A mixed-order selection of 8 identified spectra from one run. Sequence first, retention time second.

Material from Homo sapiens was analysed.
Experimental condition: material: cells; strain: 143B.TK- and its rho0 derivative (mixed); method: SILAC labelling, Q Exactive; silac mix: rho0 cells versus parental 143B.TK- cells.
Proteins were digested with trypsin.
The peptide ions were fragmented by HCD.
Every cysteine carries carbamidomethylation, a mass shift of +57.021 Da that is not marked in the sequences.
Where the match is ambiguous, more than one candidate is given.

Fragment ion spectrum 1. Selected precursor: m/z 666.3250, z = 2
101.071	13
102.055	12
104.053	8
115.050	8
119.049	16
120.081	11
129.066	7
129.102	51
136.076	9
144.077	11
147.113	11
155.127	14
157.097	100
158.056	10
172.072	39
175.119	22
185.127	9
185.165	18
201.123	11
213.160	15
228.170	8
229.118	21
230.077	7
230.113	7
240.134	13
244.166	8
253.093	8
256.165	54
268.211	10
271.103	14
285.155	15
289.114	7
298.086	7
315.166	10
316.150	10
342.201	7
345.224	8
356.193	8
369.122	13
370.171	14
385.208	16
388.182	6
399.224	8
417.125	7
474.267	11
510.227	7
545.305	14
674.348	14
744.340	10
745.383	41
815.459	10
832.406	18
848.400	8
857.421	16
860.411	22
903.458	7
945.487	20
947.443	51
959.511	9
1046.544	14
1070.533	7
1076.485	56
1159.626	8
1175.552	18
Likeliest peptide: (+43.01)-LVESDAEAEAVR - confident
Annotated peaks: 102.055 -> E immonium | 129.102 -> a1 | 157.097 -> b1 | 175.119 -> y1 | 201.123 -> VE-CO internal | 228.170 -> a2 | 229.118 -> VE internal | 256.165 -> b2 | 316.150 -> VES internal | 345.224 -> y3 | 385.208 -> b3 | 474.267 -> y4 | 545.305 -> y5 | 674.348 -> y6 | 745.383 -> y7 | 860.411 -> y8 | 947.443 -> y9 | 1076.485 -> y10 | 1175.552 -> y11
tR = 108.0 min

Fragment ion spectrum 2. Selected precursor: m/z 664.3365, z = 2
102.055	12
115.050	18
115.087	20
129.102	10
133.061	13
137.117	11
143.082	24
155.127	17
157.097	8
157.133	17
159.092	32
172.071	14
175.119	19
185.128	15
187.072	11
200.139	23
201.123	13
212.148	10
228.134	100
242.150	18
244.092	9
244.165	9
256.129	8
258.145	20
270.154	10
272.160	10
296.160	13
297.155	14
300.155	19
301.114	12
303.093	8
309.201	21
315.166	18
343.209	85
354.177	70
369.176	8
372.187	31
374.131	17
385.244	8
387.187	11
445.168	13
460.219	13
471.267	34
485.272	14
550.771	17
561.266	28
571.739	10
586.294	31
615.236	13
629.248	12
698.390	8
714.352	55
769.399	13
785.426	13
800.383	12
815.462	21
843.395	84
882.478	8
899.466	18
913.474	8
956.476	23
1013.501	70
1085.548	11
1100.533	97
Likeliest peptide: (+43.01)-AISGLEQDQPAR - confident
Annotated peaks: 102.055 -> E immonium | 115.050 -> b1 | 175.119 -> y1 | 200.139 -> a2 | 201.123 -> IS internal | 228.134 -> b2 | 244.092 -> QD internal | 258.145 -> ISG internal | 297.155 -> b3-H2O | 300.155 -> GLE internal | 315.166 -> b3 | 343.209 -> y3 | 354.177 -> b4-H2O | 372.187 -> b4 | 387.187 -> SGLE internal | 471.267 -> y4 | 485.272 -> b5 | 550.771 -> y10^2 | 586.294 -> y5 | 714.352 -> y6 | 843.395 -> y7 | 956.476 -> y8 | 1013.501 -> y9 | 1100.533 -> y10
tR = 92.9 min

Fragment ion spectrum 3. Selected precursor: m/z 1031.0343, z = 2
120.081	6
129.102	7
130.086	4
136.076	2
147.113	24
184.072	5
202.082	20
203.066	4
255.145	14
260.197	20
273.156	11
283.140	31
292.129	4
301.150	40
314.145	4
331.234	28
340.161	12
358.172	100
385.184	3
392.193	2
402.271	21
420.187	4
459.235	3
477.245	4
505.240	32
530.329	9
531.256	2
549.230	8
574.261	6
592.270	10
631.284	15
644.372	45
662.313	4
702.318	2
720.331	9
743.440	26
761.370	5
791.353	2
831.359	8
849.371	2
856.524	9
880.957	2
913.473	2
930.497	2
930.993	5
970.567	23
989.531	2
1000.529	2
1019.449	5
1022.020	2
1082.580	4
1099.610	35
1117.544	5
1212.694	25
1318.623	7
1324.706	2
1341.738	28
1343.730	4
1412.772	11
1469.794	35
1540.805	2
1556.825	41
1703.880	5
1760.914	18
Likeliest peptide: (+43.01)-GTVGFSGAELENLVNQAALK - confident
Annotated peaks: 120.081 -> F immonium | 129.102 -> y1-H2O | 130.086 -> y1-NH3 | 147.113 -> y1 | 184.072 -> b2-H2O | 202.082 -> b2 | 260.197 -> y2 | 273.156 -> a3 | 283.140 -> b3-H2O | 292.129 -> GFS internal | 301.150 -> b3 | 314.145 -> NQA internal | 331.234 -> y3 | 340.161 -> b4-H2O | 358.172 -> b4 | 385.184 -> NQAA internal | 402.271 -> y4 | 477.245 -> a5 | 505.240 -> b5 | 530.329 -> y5 | 574.261 -> b6-H2O | 592.270 -> b6 | 631.284 -> b7-H2O | 644.372 -> y6 | 702.318 -> b8-H2O | 720.331 -> b8 | 743.440 -> y7 | 831.359 -> b9-H2O | 849.371 -> b9 | 856.524 -> y8 | 880.957 -> y17^2 | 930.497 -> y18^2 | 970.567 -> y9 | 1022.020 -> parent-H2O^2 | 1082.580 -> y10-NH3 | 1099.610 -> y10 | 1212.694 -> y11 | 1318.623 -> b13 | 1324.706 -> y12-NH3 | 1341.738 -> y12 | 1412.772 -> y13 | 1469.794 -> y14 | 1556.825 -> y15 | 1703.880 -> y16 | 1760.914 -> y17
tR = 196.1 min

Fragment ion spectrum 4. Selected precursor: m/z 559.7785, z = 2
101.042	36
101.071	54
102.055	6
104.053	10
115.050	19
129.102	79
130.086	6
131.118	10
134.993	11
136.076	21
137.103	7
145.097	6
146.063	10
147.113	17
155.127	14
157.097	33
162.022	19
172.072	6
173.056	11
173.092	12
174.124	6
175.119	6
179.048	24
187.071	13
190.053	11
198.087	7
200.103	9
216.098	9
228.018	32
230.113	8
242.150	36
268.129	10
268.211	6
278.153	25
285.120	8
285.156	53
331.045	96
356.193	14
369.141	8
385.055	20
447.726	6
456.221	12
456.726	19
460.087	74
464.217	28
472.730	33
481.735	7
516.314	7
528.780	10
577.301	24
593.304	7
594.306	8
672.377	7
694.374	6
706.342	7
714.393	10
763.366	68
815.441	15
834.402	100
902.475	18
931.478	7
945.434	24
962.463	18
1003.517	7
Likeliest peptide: (+43.01)-IQAGEIGEMK - confident
Annotated peaks: 101.071 -> Q immonium | 102.055 -> E immonium | 104.053 -> M immonium | 129.102 -> a1 | 130.086 -> y1-NH3 | 147.113 -> y1 | 157.097 -> b1 | 187.071 -> GE internal | 200.103 -> QA internal | 268.129 -> b2-NH3 | 278.153 -> y2 | 285.156 -> b2 | 356.193 -> b3 | 464.217 -> y4 | 472.730 -> y9-H2O^2 | 481.735 -> y9^2 | 577.301 -> y5 | 706.342 -> y6 | 763.366 -> y7 | 834.402 -> y8 | 945.434 -> y9-NH3 | 962.463 -> y9
tR = 103.8 min

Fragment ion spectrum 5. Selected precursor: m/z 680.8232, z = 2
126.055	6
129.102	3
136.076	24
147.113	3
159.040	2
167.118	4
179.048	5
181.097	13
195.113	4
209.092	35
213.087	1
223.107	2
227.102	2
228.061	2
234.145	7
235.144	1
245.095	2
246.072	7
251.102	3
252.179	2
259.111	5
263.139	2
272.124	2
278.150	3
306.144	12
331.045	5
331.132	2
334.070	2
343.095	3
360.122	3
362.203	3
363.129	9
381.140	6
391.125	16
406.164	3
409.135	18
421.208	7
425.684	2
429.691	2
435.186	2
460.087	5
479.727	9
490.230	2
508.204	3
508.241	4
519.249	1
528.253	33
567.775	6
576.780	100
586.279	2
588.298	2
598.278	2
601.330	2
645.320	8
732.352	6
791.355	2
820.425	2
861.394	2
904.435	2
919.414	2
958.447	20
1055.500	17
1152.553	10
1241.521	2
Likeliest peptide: (-17.03)-QPPPPESGPEQSK - confident
Annotated peaks: 129.102 -> y1-H2O | 147.113 -> y1 | 167.118 -> PP-CO internal | 181.097 -> a2 | 195.113 -> PP internal | 209.092 -> b2 | 227.102 -> PE internal | 234.145 -> y2 | 278.150 -> a3 | 306.144 -> b3 | 362.203 -> y3 | 421.208 -> PPPE internal | 479.727 -> y9^2 | 508.241 -> PPPES internal | 519.249 -> y10-H2O^2 | 528.253 -> y10^2 | 567.775 -> y11-H2O^2 | 576.780 -> y11^2 | 588.298 -> y5 | 645.320 -> y6 | 732.352 -> y7 | 861.394 -> y8 | 958.447 -> y9 | 1055.500 -> y10 | 1152.553 -> y11
tR = 35.0 min

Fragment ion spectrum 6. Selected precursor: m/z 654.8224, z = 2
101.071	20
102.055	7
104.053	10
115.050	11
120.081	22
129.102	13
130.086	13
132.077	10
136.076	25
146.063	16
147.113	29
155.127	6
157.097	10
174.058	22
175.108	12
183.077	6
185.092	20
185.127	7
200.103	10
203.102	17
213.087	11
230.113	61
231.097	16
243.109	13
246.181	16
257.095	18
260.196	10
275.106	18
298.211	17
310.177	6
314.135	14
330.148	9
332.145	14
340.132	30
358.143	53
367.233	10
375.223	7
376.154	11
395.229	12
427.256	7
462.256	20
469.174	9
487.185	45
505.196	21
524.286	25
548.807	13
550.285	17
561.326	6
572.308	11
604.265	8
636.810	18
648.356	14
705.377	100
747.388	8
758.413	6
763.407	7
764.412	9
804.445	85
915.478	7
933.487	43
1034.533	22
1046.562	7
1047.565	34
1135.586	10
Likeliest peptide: (+42.01)-MTTEVGSVSEVK - confident
Annotated peaks: 102.055 -> E immonium | 104.053 -> M immonium | 129.102 -> y1-H2O | 130.086 -> y1-NH3 | 146.063 -> a1 | 147.113 -> y1 | 157.097 -> VG internal | 174.058 -> b1 | 175.108 -> TT-CO internal | 185.092 -> TT-H2O internal | 203.102 -> TT internal | 213.087 -> TE-H2O internal | 231.097 -> TE internal | 246.181 -> y2 | 257.095 -> b2-H2O | 275.106 -> b2 | 314.135 -> TTE-H2O internal | 332.145 -> TTE internal | 358.143 -> b3-H2O | 375.223 -> y3 | 376.154 -> b3 | 462.256 -> y4 | 487.185 -> b4-H2O | 505.196 -> b4 | 561.326 -> y5 | 604.265 -> b5 | 648.356 -> y6 | 705.377 -> y7 | 804.445 -> y8 | 915.478 -> y9-H2O | 933.487 -> y9 | 1034.533 -> y10 | 1135.586 -> y11
tR = 105.9 min

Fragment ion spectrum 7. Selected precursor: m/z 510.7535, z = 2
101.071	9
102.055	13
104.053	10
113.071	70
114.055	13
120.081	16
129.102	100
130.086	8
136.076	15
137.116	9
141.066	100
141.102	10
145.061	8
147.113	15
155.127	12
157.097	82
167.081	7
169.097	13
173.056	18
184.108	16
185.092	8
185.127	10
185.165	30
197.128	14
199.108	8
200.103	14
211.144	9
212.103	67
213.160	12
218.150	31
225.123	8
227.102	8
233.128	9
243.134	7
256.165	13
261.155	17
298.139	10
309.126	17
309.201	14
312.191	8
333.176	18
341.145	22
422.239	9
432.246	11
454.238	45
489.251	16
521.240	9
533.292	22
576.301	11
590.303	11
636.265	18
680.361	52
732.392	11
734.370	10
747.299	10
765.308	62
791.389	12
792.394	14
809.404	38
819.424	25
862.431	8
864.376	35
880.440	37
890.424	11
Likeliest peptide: (+43.01)-PAEFTVDAK - confident
Annotated peaks: 102.055 -> E immonium | 113.071 -> a1 | 120.081 -> F immonium | 129.102 -> y1-H2O | 130.086 -> y1-NH3 | 141.066 -> b1 | 147.113 -> y1 | 184.108 -> a2 | 212.103 -> b2 | 218.150 -> y2 | 333.176 -> y3 | 341.145 -> b3 | 432.246 -> y4 | 533.292 -> y5 | 680.361 -> y6 | 791.389 -> y7-H2O | 809.404 -> y7 | 862.431 -> y8-H2O | 880.440 -> y8
tR = 96.3 min

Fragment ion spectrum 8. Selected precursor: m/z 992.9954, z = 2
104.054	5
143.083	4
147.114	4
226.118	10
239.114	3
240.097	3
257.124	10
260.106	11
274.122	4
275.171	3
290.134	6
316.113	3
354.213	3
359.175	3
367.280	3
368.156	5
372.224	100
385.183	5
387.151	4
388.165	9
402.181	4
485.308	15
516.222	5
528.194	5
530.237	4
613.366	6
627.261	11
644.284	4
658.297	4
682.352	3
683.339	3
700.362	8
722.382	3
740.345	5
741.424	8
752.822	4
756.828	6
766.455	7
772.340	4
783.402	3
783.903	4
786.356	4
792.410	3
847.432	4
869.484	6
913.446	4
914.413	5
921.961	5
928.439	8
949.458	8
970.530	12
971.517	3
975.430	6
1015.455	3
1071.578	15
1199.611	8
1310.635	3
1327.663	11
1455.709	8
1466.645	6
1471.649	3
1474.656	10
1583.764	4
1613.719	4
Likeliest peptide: (+43.01)-VMQQQQQTTQQQLPQK - confident
Annotated peaks: 104.054 -> M immonium | 143.083 -> b1 | 147.114 -> y1 | 226.118 -> PQ internal | 257.124 -> QQ internal | 260.106 -> MQ internal | 274.122 -> b2 | 275.171 -> y2 | 354.213 -> y3-H2O | 372.224 -> y3 | 385.183 -> QQQ internal | 388.165 -> MQQ internal | 402.181 -> b3 | 485.308 -> y4 | 516.222 -> MQQQ internal | 530.237 -> b4 | 613.366 -> y5 | 658.297 -> b5 | 741.424 -> y6 | 783.402 -> y13-H2O^2 | 783.903 -> y13-NH3^2 | 786.356 -> b6 | 792.410 -> y13^2 | 847.432 -> y14-H2O^2 | 869.484 -> y7 | 913.446 -> y15-NH3^2 | 914.413 -> b7 | 921.961 -> y15^2 | 970.530 -> y8 | 1015.455 -> b8 | 1071.578 -> y9
tR = 69.5 min